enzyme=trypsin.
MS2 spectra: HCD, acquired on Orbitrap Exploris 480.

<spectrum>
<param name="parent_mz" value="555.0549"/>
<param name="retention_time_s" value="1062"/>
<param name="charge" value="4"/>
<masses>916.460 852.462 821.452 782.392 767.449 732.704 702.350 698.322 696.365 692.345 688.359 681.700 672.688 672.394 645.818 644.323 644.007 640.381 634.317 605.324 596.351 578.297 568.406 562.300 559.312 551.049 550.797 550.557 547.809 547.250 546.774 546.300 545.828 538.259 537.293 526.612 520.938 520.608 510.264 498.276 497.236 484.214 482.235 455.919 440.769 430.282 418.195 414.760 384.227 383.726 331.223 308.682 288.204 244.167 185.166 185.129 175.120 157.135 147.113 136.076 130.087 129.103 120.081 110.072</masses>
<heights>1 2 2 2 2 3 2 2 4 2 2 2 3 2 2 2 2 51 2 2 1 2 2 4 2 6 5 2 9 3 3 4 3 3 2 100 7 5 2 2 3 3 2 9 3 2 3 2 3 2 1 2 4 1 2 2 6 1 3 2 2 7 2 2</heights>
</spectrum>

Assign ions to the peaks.
526.612 -> y13^3; 640.381 -> b6; 547.809 -> y9^2; 455.919 -> y11^3; 175.120 -> y1; 551.049 -> parent-NH3^4 M+1; 550.797 -> parent-NH3^4; 562.300 -> b10^2; 288.204 -> y2; 484.214 -> int(DPDR); 110.072 -> Imm-H; 852.462 -> b8; 550.557 -> parent-H2O^4; 644.007 -> b17^3; 414.760 -> y7^2; 681.700 -> b18^3; 605.324 -> y10^2; 430.282 -> y4; 185.129 -> b2; 157.135 -> a2

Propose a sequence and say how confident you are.
LAARLDPDRDHERLEAAIR
Posterior probability: 99%
Not ruled out: none